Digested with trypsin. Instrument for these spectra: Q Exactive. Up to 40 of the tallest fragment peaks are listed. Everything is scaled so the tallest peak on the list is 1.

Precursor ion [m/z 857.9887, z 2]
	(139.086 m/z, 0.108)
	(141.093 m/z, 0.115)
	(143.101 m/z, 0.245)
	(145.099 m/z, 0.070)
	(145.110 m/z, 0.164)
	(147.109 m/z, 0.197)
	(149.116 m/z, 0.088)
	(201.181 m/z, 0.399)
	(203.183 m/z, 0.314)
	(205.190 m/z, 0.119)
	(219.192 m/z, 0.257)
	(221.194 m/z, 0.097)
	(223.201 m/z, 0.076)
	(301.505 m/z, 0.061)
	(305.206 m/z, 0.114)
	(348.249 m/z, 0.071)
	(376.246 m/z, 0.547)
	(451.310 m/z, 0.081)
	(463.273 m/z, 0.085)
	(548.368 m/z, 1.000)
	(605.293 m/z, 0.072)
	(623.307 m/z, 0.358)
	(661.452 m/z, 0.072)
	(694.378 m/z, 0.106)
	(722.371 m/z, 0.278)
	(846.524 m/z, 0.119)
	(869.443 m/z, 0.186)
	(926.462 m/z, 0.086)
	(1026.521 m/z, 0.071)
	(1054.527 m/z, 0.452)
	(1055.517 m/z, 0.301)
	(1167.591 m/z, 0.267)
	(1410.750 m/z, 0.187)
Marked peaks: 451.310: y1 +K[+304.2054]; 548.368: y2 +P; 661.452: y3 +L; 846.524: y5 +GQ; 376.246: b1 +[+304.2054]-A; 463.273: b2 +S; 623.307: b3 +C[+57.0215]; 722.371: b4 +V; 869.443: b5 +F; 926.462: b6 +G; 1054.527: b7 +Q; 1167.591: b8 +L; 605.293: b3-18; 348.249: a1; 694.378: a4; 1026.521: a7
Peptide: [+304.2054]-ASC[+57.0215]VFGQLPK[+304.2054]
P(correct): 0.99
Other contenders: none
Modified residues: an iTRAQ 8-plex tag on the N-terminus, carbamidomethylation on C3 and an iTRAQ 8-plex tag on K10
Monoisotopic mass: 1713.9697 Da
Precursor error: -4.0 ppm
Intensity explained: 57%
Cleavages seen: 9 of 9
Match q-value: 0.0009
Species: Ctenopharyngodon idella
Observed mass: 1713.963 Da
Residues whose order the peaks leave open: none